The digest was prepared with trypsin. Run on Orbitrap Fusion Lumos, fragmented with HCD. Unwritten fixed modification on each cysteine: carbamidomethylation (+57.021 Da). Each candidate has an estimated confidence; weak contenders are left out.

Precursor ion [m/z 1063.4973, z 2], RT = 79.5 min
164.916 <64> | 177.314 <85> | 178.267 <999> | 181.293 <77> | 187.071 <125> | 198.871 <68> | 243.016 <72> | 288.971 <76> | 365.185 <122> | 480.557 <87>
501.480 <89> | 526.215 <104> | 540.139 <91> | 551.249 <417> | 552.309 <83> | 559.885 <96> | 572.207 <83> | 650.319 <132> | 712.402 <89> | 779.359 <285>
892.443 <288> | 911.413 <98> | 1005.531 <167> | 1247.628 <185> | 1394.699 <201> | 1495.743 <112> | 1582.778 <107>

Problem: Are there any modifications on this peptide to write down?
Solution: The answer is no.

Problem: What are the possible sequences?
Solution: ELGEDSTFGNALIEVGESMK [0.99]

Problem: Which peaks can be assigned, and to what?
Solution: 187.07 (int. GE), 365.19 (y3), 526.22 (b5-18), 551.25 (y5), 650.32 (y6), 779.36 (y7), 892.44 (y8), 1005.53 (y9), 1247.63 (y12), 1394.70 (y13), 1495.74 (y14), 1582.78 (y15)

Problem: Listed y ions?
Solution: y3, y5, y6, y7, y8, y9, y12, y13, y14 and y15.